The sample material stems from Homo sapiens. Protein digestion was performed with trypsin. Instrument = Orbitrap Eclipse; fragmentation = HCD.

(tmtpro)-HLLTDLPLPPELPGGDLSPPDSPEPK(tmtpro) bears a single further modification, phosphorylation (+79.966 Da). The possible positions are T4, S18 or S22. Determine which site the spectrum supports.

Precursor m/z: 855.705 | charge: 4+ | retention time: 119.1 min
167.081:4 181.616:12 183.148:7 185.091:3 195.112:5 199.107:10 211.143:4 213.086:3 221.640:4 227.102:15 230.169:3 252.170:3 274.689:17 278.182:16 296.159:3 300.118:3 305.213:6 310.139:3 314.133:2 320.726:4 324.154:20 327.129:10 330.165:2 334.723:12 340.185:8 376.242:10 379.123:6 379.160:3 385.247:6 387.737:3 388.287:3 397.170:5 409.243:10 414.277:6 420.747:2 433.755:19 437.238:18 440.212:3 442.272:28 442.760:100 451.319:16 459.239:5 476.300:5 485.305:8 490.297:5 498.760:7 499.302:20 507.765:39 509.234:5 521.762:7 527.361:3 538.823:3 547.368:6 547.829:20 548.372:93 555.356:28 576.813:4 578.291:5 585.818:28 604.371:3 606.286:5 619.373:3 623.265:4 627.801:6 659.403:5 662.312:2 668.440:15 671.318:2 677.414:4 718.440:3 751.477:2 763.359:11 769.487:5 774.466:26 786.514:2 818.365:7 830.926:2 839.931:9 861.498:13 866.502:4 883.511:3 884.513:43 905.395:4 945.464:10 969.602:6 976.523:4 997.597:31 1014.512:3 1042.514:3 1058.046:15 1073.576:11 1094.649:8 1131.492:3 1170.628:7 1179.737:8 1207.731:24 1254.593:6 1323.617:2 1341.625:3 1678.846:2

S18 accounts for y8^2 at 585.818, y5 at 861.498 and y7 at 1073.576, which S22 cannot do. The modification must be on S18, not on T4, to fit b5^2 at 442.760, b5 at 884.513 and b6 at 997.597. (tmtpro)-HLLTDLPLPPELPGGDLS(ph)PPDSPEPK(tmtpro), modified at S18.

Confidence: 0.99
Fragment matches: internal SP-18 = 167.081, internal LP-28 = 183.148, internal SP = 185.091, internal PP = 195.112, internal PE-28 = 199.107, internal LP = 211.143, internal PD = 213.086, b1^2 = 221.640, internal PE = 227.102, y2^2 = 274.689, b2^2 = 278.182, internal PDS = 300.118, whole tag = 305.213, internal PPD = 310.139, internal SPE = 314.133, internal PPE = 324.154, internal PGGD = 327.129, internal LTD = 330.165, b3^2 = 334.723, internal PEL = 340.185, b4-18^2 = 376.242, b4^2 = 385.247, y4^2 = 387.737, internal PPDS = 397.170, a1 = 414.277, b5-18^2 = 433.755, internal LPPE = 437.238, internal PGGDL = 440.212, b1 = 442.272, b5^2 = 442.760, y1 = 451.319, b6-18^2 = 490.297, b6^2 = 499.302, a2 = 527.361, b7-18^2 = 538.823, b7^2 = 547.829, y2 = 548.372, b2 = 555.356, y8-18^2 = 576.813, y8^2 = 585.818, b8^2 = 604.371, internal PPDSPE = 623.265, y3-18 = 659.403, b3 = 668.440, y3 = 677.414, b4-18 = 751.477, b4 = 769.487, y4 = 774.466, y14-98^2 = 839.931, y5 = 861.498, b5-18 = 866.502, b5 = 884.513, y15^2 = 945.464, a6 = 969.602, y6 = 976.523, b6 = 997.597, y18-98^2 = 1058.046, y7 = 1073.576, b7 = 1094.649, y8 = 1170.628, a8 = 1179.737, b8 = 1207.731, y14-98 = 1678.846